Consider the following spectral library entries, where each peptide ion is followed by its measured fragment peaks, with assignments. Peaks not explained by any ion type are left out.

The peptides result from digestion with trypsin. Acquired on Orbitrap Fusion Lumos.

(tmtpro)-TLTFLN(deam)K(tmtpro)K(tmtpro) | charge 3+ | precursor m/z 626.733
MZ 305.2131 | rel_int 68 | assignment whole tag / MZ 406.2608 | rel_int 54 | assignment b1 / MZ 442.3134 | rel_int 64 | assignment y2 2+ / MZ 451.3188 | rel_int 100 | assignment y1
MZ 519.3448 | rel_int 33 | assignment b2 / MZ 620.3947 | rel_int 30 | assignment b3 / MZ 680.4246 | rel_int 33 | assignment y6 2+ / MZ 736.9670 | rel_int 21 | assignment y7 2+
MZ 767.4616 | rel_int 24 | assignment b4 / MZ 995.5709 | rel_int 63 | assignment b6
Confidence: secure, 98%

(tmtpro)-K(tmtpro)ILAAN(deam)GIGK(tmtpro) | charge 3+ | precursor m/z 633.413
MZ 305.2126 | rel_int 56 | assignment whole tag / MZ 369.2606 | rel_int 58 | assignment b1 2+ / MZ 425.8042 | rel_int 57 | assignment b2 2+ / MZ 451.3195 | rel_int 66 | assignment y1
MZ 482.3437 | rel_int 62 | assignment b3 2+ / MZ 508.3386 | rel_int 96 | assignment y2 / MZ 517.8636 | rel_int 45 | assignment b4 2+ / MZ 553.3804 | rel_int 29 | assignment b5 2+
MZ 610.8951 | rel_int 100 | assignment b6 2+ / MZ 639.4033 | rel_int 62 | assignment b7 2+ / MZ 678.4474 | rel_int 81 | assignment y4 / MZ 737.5112 | rel_int 20 | assignment b1
MZ 793.4756 | rel_int 33 | assignment y5 / MZ 864.5085 | rel_int 32 | assignment y6 / MZ 935.5471 | rel_int 34 | assignment y7 / MZ 1048.6288 | rel_int 30 | assignment y8
Confidence: secure, 99%

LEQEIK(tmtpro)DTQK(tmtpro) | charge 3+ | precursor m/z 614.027
MZ 215.1387 | rel_int 42 | assignment a2 / MZ 243.1340 | rel_int 27 | assignment b2 / MZ 305.2139 | rel_int 35 | assignment whole tag / MZ 371.1917 | rel_int 39 | assignment b3
MZ 451.3204 | rel_int 100 | assignment y1 / MZ 500.2315 | rel_int 18 | assignment b4 / MZ 562.3511 | rel_int 27 | assignment y2-NH3 / MZ 579.3793 | rel_int 52 | assignment y2
MZ 670.9238 | rel_int 31 | assignment y6 2+ / MZ 680.4248 | rel_int 48 | assignment y3 / MZ 735.4429 | rel_int 22 | assignment y7 2+ / MZ 790.4658 | rel_int 20 | assignment y8-H2O 2+
MZ 790.9602 | rel_int 23 | assignment y8-NH3 2+ / MZ 795.4545 | rel_int 53 | assignment y4
Confidence: secure, 99%